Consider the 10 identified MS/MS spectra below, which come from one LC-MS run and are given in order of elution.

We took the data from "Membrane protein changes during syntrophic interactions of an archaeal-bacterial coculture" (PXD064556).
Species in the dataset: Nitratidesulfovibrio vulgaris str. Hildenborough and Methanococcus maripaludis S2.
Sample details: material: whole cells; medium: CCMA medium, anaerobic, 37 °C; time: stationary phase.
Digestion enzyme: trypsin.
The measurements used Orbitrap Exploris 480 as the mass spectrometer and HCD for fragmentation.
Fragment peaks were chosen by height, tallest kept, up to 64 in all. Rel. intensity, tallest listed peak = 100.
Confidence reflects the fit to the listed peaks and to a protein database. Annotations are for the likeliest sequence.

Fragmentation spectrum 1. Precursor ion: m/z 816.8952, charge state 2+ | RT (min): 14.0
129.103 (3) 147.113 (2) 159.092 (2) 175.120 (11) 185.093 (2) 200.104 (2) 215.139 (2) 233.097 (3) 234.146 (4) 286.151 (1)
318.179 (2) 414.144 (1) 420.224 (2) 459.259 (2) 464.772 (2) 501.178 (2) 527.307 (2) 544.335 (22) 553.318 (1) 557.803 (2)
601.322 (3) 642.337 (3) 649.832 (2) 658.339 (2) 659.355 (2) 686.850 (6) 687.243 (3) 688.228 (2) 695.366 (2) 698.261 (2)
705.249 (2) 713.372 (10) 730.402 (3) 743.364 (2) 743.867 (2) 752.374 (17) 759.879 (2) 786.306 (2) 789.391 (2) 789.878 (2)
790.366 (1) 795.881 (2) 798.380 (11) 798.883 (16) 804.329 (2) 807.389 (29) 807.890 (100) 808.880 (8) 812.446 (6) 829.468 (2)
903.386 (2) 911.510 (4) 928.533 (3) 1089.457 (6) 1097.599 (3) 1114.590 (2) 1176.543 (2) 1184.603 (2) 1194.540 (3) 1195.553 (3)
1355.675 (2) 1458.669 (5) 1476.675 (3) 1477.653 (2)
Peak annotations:
  175.120 y1
  233.097 a2
  414.144 b4-H2O
  464.772 y8(2+)
  501.178 b5-H2O
  527.307 y4-NH3
  544.335 y4
  557.803 y10(2+)
  601.322 y11(2+)
  642.337 y5-NH3
  649.832 y12-NH3(2+)
  658.339 y12(2+)
  659.355 y5
  686.850 y13(2+)
  687.243 b7-H2O
  688.228 b7-NH3
  705.249 b7
  713.372 y6-NH3
  730.402 y6
  743.364 y14-H2O(2+)
  743.867 y14-NH3(2+)
  752.374 y14(2+)
  786.306 b8-H2O
  804.329 b8
  807.890 p-H2O(2+)
  812.446 y7-NH3
  829.468 y7
  903.386 b9
  911.510 y8-NH3
  928.533 y8
  1089.457 b11
  1114.590 y10
  1184.603 y11-NH3
  1355.675 y13-NH3
  1458.669 b14
Interpretation: EMGNSGEVVADNVRR, 99%

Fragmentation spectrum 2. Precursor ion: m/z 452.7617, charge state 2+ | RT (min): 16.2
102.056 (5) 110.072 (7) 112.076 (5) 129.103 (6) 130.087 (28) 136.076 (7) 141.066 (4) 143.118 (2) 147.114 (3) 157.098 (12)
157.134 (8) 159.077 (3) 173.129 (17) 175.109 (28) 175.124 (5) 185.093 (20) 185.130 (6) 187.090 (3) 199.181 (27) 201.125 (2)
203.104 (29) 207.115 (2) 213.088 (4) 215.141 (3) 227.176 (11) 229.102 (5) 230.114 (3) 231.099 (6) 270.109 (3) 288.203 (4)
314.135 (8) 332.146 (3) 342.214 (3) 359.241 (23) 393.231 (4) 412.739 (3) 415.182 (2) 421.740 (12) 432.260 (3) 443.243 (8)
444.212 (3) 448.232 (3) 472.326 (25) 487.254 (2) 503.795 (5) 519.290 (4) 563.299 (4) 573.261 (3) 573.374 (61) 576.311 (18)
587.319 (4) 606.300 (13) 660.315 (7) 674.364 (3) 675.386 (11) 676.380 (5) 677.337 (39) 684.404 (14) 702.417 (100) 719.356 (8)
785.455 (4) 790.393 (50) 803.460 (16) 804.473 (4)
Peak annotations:
  102.056 imm E
  157.134 int. IA-CO
  175.109 a2
  185.093 b2-H2O
  185.130 int. IA
  203.104 b2
  213.088 int. TE-H2O
  215.141 int. TI
  231.099 int. TE
  288.203 y2
  314.135 b3-H2O
  332.146 b3
  342.214 y3-NH3
  359.241 y3
  393.231 y7-H2O(2+)
  415.182 b4-H2O
  472.326 y4
  573.374 y5
  684.404 y6-H2O
  702.417 y6
  785.455 y7-H2O
  803.460 y7
Interpretation: TTETIALR, 99%

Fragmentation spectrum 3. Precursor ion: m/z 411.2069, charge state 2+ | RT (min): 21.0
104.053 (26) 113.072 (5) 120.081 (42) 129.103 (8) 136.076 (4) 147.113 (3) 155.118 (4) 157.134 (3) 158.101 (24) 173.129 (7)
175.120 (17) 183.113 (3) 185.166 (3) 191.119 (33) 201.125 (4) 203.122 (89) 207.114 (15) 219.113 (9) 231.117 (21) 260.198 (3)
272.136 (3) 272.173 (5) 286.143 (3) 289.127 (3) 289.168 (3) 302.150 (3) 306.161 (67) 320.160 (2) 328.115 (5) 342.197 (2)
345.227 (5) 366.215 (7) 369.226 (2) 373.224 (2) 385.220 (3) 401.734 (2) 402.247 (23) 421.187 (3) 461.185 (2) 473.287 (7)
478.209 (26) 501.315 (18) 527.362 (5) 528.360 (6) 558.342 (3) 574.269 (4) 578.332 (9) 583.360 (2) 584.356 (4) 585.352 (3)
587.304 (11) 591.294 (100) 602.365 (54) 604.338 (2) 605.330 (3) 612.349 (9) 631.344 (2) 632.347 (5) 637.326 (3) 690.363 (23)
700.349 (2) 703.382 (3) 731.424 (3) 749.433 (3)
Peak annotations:
  104.053 imm M
  175.120 y1
  203.122 a2
  231.117 b2
  286.143 int. LGD
  306.161 y2
  421.187 y3
  461.185 y4-NH3
  478.209 y4
  574.269 y5-NH3
  591.294 y5
  690.363 y6
Interpretation: MVLGDMR, 99%

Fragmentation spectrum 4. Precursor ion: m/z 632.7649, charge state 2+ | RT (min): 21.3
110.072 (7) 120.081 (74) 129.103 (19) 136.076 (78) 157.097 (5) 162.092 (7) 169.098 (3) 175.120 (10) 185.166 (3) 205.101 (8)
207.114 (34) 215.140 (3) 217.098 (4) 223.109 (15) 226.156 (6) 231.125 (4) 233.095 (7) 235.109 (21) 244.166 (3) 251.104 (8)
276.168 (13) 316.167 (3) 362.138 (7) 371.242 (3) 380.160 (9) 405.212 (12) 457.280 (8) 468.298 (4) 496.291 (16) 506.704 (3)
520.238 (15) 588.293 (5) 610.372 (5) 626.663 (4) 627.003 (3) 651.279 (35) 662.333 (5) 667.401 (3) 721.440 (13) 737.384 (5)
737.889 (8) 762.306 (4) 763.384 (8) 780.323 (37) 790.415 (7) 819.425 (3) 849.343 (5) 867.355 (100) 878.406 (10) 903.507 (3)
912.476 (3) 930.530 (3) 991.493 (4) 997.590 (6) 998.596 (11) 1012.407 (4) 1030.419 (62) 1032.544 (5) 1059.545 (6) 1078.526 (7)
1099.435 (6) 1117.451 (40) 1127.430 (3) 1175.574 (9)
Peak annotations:
  120.081 imm F
  136.076 imm Y
  175.120 y1
  207.114 a2
  217.098 b2-H2O
  223.109 int. SY-CO
  233.095 int. SY-H2O
  235.109 b2
  251.104 int. SY
  276.168 y2
  380.160 b3-H2O
  405.212 y3
  506.704 y8-H2O(2+)
  520.238 y4
  651.279 y5
  762.306 y6-H2O
  780.323 y6
  849.343 y7-H2O
  867.355 y7
  1012.407 y8-H2O
  1030.419 y8
  1099.435 y9-H2O
  1117.451 y9
Interpretation: FSYSEMDETR, 99%

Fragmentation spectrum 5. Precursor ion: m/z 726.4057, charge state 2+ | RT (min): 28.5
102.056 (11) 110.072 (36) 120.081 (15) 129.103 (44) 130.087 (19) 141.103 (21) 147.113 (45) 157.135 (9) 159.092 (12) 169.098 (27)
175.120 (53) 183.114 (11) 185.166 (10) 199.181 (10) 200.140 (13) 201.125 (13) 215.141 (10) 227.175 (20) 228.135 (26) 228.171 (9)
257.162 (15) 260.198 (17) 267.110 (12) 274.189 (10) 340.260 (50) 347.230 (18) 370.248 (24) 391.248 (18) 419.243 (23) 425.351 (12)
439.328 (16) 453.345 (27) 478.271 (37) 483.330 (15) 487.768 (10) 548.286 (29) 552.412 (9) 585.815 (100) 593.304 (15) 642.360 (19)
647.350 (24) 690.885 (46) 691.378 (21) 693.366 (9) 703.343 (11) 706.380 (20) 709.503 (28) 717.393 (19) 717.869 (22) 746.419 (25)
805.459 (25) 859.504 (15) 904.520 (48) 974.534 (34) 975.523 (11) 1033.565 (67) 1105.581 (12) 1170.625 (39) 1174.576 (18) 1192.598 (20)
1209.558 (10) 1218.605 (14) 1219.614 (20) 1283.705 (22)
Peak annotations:
  102.056 imm E
  110.072 imm H
  129.103 y1-H2O
  130.087 y1-NH3
  141.103 a2
  147.113 y1
  169.098 b2
  183.114 int. SI-H2O
  201.125 int. SI
  260.198 y2
  267.110 int. HE
  347.230 y3
  391.248 a4
  419.243 b4
  478.271 y4
  487.768 b9(2+)
  548.286 b5
  585.815 y10(2+)
  593.304 y5
  642.360 y11(2+)
  647.350 b6
  690.885 y12(2+)
  706.380 y6
  717.393 p-H2O(2+)
  746.419 b7
  805.459 y7
  859.504 b8
  904.520 y8
  974.534 b9
  1033.565 y9
  1105.581 b10
  1170.625 y10
  1192.598 b11
  1283.705 y11
Interpretation: APLHEVVLDMSIK, 99%

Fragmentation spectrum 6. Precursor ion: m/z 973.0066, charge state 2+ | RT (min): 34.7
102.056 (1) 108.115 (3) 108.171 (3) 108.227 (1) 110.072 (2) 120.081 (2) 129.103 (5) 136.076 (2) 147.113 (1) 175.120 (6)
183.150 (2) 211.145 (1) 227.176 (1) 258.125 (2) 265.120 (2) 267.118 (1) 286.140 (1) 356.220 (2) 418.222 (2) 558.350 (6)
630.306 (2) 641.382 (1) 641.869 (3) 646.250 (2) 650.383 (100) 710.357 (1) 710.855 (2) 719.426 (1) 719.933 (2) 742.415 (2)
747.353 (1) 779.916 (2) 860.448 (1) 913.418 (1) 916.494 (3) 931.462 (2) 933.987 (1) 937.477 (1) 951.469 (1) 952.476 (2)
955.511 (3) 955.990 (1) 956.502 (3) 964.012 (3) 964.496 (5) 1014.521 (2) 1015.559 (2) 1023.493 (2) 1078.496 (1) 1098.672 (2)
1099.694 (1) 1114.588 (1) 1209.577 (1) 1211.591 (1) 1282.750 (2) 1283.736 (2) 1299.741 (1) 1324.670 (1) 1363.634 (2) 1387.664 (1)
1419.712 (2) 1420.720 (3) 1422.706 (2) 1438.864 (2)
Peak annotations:
  102.056 imm E
  120.081 imm F
  175.120 y1
  258.125 b2
  558.350 y4
  641.382 y11-H2O(2+)
  641.869 y11-NH3(2+)
  646.250 b6
  650.383 y11(2+)
  779.916 y14(2+)
  913.418 b9
  916.494 y7-NH3
  937.477 y16(2+)
  964.012 p-H2O(2+)
  964.496 p-NH3(2+)
  1015.559 y8-NH3
  1282.750 y11-NH3
  1299.741 y11
  1387.664 b13
Interpretation: AWESGDPGIVFIDRINR, 90%

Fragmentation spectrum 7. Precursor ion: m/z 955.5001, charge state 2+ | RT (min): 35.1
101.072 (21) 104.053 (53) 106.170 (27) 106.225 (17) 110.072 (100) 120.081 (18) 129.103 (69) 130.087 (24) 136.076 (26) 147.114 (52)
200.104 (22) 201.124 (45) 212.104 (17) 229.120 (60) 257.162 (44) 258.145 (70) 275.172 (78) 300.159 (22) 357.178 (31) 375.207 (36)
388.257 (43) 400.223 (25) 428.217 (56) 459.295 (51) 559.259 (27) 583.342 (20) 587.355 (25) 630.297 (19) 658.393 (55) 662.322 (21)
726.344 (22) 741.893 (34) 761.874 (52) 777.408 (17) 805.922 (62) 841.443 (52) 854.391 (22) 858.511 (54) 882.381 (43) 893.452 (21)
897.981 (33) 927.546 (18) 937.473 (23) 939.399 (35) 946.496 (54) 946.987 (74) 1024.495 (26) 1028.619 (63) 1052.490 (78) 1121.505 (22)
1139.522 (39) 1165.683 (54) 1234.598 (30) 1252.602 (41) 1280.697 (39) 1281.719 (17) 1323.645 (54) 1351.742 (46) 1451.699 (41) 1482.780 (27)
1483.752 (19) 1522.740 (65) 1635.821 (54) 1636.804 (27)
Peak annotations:
  101.072 imm Q
  104.053 imm M
  110.072 imm H
  129.103 y1-H2O
  130.087 y1-NH3
  147.114 y1
  200.104 int. AQ
  201.124 a2
  229.120 b2
  257.162 y2-H2O
  258.145 y2-NH3
  275.172 y2
  300.159 b3
  357.178 b4
  388.257 y3
  400.223 a5
  428.217 b5
  459.295 y4
  559.259 b6
  583.342 y11(2+)
  587.355 y5
  630.297 b7
  658.393 y6
  662.322 b14(2+)
  741.893 y14(2+)
  761.874 b16(2+)
  777.408 y15(2+)
  805.922 y16(2+)
  841.443 y17(2+)
  854.391 a9
  858.511 y8
  882.381 b9
  897.981 y18(2+)
  939.399 b10
  946.496 p-H2O(2+)
  946.987 p-NH3(2+)
  1024.495 a11
  1028.619 y10
  1052.490 b11
  1121.505 b12-H2O
  1139.522 b12
  1165.683 y11
  1234.598 b13-H2O
  1252.602 b13
  1280.697 y12
  1323.645 b14
  1351.742 y13
  1451.699 b15
  1482.780 y14
  1522.740 b16
  1635.821 b17
Interpretation: DLAGAMADHGISIAQAIQK, 99%

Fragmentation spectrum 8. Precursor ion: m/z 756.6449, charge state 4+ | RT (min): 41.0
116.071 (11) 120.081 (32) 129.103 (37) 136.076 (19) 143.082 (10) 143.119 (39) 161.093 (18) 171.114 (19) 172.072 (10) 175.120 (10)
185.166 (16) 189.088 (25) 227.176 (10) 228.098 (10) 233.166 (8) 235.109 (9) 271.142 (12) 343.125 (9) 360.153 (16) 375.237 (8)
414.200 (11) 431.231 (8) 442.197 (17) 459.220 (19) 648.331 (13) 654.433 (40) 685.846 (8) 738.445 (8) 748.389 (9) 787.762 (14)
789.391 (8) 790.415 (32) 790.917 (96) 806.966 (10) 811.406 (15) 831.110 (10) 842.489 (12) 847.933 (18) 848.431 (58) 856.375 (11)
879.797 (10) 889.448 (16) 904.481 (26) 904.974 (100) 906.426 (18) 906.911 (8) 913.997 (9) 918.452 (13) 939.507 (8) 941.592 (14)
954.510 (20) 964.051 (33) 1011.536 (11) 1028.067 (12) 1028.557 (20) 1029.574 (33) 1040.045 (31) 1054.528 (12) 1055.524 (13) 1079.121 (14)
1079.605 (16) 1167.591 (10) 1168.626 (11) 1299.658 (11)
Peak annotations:
  120.081 imm F
  143.119 a2
  171.114 b2
  175.120 y1
  654.433 y6
  738.445 y14(2+)
  787.762 y23(3+)
  806.966 y15(2+)
  842.489 y16(2+)
  879.797 y25(3+)
  941.592 y9
  964.051 y19(2+)
  1029.574 y20(2+)
  1079.121 y21(2+)
Interpretation: GLTDFEGM(+15.99)VMGSVAHGVLHQSTVPVLVAR, 85%
Apparently also in the isolation window: STGNVIDPLAMIDKYGTDSLR, charge 3, m/z 756.06; its peaks: b2 189.088, b4 360.153, y3 375.237, b5 459.220, y6 648.331, y9 1054.528

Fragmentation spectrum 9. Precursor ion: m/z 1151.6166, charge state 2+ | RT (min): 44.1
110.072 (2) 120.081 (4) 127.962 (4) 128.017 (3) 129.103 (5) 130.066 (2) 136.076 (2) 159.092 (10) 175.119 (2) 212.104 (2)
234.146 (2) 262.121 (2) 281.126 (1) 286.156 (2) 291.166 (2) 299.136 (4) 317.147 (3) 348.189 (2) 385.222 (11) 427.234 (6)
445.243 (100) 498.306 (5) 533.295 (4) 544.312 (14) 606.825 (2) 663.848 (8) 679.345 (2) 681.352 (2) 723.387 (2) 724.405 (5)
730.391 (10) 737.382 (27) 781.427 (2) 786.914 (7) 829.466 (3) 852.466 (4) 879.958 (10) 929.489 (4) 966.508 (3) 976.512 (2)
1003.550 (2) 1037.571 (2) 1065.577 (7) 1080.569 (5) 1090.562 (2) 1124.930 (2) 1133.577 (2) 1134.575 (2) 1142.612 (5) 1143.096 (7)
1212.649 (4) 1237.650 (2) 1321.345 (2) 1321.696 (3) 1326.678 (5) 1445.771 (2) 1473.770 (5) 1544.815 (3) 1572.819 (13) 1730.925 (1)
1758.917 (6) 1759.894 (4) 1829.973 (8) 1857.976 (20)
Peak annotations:
  120.081 imm F
  129.103 y1-H2O
  159.092 imm W
  212.104 int. PGG
  234.146 y2
  262.121 int. FN
  286.156 int. VW
  291.166 y3
  299.136 int. PGGS
  348.189 y4
  385.222 b3
  427.234 y5-H2O
  445.243 y5
  498.306 b4
  533.295 b10(2+)
  544.312 y6
  606.825 b11(2+)
  663.848 b12(2+)
  724.405 b6
  730.391 y7
  737.382 b13(2+)
  781.427 b7
  786.914 b14(2+)
  829.466 y8
  852.466 b8
  879.958 b15(2+)
  929.489 b16(2+)
  966.508 b9
  1065.577 b10
  1090.562 y10
  1142.612 p-H2O(2+)
  1143.096 p-NH3(2+)
  1212.649 b11
  1237.650 y11
  1326.678 b12
  1445.771 a13
  1473.770 b13
  1572.819 b14
  1758.917 b15
  1829.973 a16
  1857.976 b16
Interpretation: RLDLPEGANVFNFVWVPGGSK, 99%

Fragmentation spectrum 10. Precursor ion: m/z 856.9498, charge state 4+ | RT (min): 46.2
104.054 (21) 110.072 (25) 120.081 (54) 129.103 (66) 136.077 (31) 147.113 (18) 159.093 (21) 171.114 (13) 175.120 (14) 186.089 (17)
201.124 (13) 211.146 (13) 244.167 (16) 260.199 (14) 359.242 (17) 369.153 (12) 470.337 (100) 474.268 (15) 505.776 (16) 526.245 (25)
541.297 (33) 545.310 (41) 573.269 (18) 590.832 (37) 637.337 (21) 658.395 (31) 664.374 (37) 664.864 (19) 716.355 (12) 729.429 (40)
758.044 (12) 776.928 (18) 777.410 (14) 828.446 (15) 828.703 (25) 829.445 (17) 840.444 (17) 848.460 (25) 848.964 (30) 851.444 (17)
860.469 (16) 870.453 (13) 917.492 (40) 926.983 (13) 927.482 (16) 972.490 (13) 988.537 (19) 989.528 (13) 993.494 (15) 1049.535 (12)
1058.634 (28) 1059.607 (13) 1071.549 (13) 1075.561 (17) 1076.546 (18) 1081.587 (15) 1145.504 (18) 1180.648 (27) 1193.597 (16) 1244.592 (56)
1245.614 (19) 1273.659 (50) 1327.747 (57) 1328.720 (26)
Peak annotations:
  104.054 imm M
  110.072 imm H
  120.081 imm F
  159.093 imm W
  171.114 int. GL
  175.120 y1
  211.146 b2-NH3
  359.242 y3
  474.268 y4
  505.776 b9(2+)
  526.245 int. PGAWN
  541.297 b10(2+)
  545.310 y5
  590.832 b11(2+)
  637.337 y13(2+)
  658.395 y6
  664.374 b12(2+)
  729.429 y7
  776.928 b15(2+)
  840.444 b7
  860.469 y8
  917.492 y9
  926.983 b17(2+)
  927.482 b17(2+) M+1
  972.490 y19(2+)
  988.537 y10
  1049.535 y21(2+)
  1075.561 y11
  1076.546 b20(2+)
  1081.587 b10
  1180.648 b11
  1273.659 y13
Interpretation: KVDVHNFGLAVFPGAWNPTTPTSAGMALADALR, 99%